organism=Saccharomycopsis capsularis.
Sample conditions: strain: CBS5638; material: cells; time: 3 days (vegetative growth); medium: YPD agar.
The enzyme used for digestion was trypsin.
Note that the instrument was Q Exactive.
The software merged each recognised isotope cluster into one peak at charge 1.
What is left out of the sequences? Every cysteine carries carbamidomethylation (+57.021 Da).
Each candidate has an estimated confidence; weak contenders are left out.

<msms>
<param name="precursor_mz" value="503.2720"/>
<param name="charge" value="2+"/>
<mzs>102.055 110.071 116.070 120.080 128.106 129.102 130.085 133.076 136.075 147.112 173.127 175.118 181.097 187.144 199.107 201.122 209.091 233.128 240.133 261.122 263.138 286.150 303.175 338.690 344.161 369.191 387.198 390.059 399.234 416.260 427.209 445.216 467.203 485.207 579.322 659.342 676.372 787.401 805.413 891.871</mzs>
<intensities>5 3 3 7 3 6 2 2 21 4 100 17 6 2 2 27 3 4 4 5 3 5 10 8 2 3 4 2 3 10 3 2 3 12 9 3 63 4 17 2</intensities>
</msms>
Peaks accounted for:
a2: 173.127
y5: 676.372
b2: 201.122
imm Y: 136.075
y6: 805.413
y1: 175.118
y3: 416.260
y2: 303.175
y4: 579.322
y5++: 338.690
y2-NH3: 286.150
imm E: 102.055
int. PY: 261.122
int. PY-CO: 233.128
y6-H2O: 787.401
y5-NH3: 659.342
y3-NH3: 399.234
Possible sequences:
  SIEPYLQR	firm
Mods: none
Monoisotopic mass: 1004.5291 Da
Matched intensity: 79%
Cleavages seen: 6 of 7
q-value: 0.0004
Protein: Succinate dehydrogenase [ubiquinone] iron-sulfur subunit, mitochondrial (DASC09_049150, A0AAV5QSM2)
Order not fixed by the main ion series: S1-I2